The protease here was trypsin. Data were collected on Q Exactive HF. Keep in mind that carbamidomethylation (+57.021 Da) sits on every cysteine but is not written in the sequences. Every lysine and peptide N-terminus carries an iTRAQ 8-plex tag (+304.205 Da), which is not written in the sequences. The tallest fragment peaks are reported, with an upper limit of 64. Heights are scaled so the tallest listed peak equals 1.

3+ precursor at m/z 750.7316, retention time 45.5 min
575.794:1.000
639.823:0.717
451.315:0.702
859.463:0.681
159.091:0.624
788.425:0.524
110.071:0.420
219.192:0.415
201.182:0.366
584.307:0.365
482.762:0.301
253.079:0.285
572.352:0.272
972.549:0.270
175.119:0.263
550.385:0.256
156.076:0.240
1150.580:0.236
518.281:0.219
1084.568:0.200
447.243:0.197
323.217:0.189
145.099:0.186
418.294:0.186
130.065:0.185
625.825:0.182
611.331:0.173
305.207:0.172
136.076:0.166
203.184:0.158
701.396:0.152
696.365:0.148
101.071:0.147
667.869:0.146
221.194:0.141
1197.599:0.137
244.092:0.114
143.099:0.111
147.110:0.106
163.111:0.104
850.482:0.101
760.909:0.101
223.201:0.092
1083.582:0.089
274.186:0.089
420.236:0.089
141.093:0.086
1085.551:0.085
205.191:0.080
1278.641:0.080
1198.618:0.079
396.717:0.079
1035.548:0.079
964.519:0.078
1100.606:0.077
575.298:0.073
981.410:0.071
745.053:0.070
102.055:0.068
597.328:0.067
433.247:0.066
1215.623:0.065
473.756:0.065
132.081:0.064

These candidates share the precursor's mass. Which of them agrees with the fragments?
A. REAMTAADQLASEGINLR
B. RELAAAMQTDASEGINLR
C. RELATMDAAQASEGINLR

A, sequence REAMTAADQLASEGINLR. Tally of matched b and y ions: 19 for A, 6 for B and 6 for C.

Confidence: firm, 99%
Peak identities:
m/z 175.119: y1+
m/z 572.352: y5+
m/z 701.396: y6+
m/z 788.425: y7+
m/z 859.463: y8+
m/z 972.549: y9+
m/z 1100.606: y10+
m/z 1215.623: y11+
m/z 396.717: b4++
m/z 447.243: b5++
m/z 964.519: b6+
m/z 482.762: b6++
m/z 1035.548: b7+
m/z 518.281: b7++
m/z 1150.580: b8+
m/z 575.794: b8++
m/z 1278.641: b9+
m/z 639.823: b9++
m/z 696.365: b10++
m/z 1083.582: y10-NH3+
m/z 1198.618: y11-NH3+
m/z 473.756: b6-H2O++
m/z 745.053: precursor-NH3+++
m/z 244.092: int(DQ)
m/z 101.071: imm(Q)
m/z 102.055: imm(E)